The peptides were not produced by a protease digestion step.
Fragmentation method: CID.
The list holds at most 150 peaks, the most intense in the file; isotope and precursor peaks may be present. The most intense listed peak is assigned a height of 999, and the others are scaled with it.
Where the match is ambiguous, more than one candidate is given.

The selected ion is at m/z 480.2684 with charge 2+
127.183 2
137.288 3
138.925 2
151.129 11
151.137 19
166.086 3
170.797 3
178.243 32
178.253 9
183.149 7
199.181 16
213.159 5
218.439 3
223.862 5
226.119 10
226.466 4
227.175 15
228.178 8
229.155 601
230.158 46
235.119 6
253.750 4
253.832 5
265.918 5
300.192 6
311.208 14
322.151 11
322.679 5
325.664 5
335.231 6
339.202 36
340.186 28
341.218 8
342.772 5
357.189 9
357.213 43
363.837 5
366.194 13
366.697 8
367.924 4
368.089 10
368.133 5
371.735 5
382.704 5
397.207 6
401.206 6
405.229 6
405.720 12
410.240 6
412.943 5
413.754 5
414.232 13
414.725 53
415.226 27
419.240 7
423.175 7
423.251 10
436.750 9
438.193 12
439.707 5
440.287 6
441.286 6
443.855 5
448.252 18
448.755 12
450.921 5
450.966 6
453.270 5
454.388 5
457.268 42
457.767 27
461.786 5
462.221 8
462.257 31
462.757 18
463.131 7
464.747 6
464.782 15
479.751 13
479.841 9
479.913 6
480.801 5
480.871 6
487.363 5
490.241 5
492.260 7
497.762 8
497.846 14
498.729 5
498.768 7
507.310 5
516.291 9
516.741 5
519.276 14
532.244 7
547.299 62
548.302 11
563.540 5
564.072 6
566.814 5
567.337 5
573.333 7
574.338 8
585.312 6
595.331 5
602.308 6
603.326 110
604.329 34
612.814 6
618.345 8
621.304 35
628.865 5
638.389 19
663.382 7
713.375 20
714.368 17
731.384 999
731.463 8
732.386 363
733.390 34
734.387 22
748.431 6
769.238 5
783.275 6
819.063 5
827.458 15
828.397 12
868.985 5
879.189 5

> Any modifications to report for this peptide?
No modifications to list.

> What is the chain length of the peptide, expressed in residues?
It contains 9 residues.

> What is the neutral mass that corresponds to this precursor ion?
958.522 Da. Working: subtract the proton mass 1.00728 from the m/z, then multiply by 2.

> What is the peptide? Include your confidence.
SPHPAIQPL
How sure: highly likely, 95%

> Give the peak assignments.
int QP = 226.119 | y2 = 229.155 | y2+i = 230.158 | int PH = 235.119 | b3 = 322.151 | y3-18 = 339.202 | y3-17 = 340.186 | b7-18^2 = 357.189 | y3 = 357.213 | b7^2 = 366.194 | b7^2+i = 366.697 | b8-18^2 = 405.720 | int PAIQ = 410.240 | b8^2 = 414.725 | b8^2+i = 415.226 | int HPAI = 419.240 | y8^2 = 436.750 | y4-17 = 453.270 | b5 = 490.241 | int PHPAI = 516.291 | b6-18 = 585.312 | b6 = 603.326 | b6+i = 604.329 | y6 = 638.389 | b7-18 = 713.375 | b7 = 731.384 | b7+i = 732.386 | b7+2i = 733.390 | b7+3i = 734.387

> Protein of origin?
Polyadenylate-binding protein 4 (PABPC4, Q13310), residues 531 to 539.

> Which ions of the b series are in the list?
b3, b5, b6, b7 and b8.

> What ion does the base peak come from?
The signal at m/z 731.384 is annotated b7: the first 7 residues (SPHPAIQ), charge 1+.

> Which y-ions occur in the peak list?
y2, y3, y6 and y8.